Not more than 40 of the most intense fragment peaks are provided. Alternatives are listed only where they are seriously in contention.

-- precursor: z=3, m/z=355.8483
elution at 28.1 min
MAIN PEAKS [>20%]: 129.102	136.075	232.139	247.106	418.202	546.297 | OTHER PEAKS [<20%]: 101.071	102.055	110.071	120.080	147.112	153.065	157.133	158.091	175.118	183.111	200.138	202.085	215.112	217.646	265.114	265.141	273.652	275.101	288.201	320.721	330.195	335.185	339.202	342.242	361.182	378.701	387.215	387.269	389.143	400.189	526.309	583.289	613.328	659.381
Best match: EYNLKGEGR (confidence 0.99)
Mods: none
Molecular formula: C45H72N14O16
Explained intensity: 56%
Taxon: Vibrio cholerae
Order taken from the database: E1-Y2
Matched peaks:
y1	175.12
y2	232.14
y3	361.18
y4	418.20
y5	546.30
y5++	273.65
y6	659.38
y6++	330.20
y7++	387.22
y1-NH3	158.09
y2-NH3	215.11
y4-H2O	400.19
y5-NH3++	265.14
y7-NH3++	378.70
b2-H2O	275.10
b3-H2O	389.14
a1	102.06
a2	265.11
Imm-Y	136.08

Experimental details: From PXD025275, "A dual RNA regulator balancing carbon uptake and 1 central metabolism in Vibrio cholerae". The specimen is from Vibrio cholerae O1 biovar El Tor str. N16961. Sample details: material: cell lysate immunoprecipitate; genotype: wild type with SPA-tagged vcdP over-expression plasmid; treatment: anti-FLAG pull-down; medium: LB; time: mid-log phase. Cleaved with trypsin. Instrument = Q Exactive Plus; fragmentation = HCD.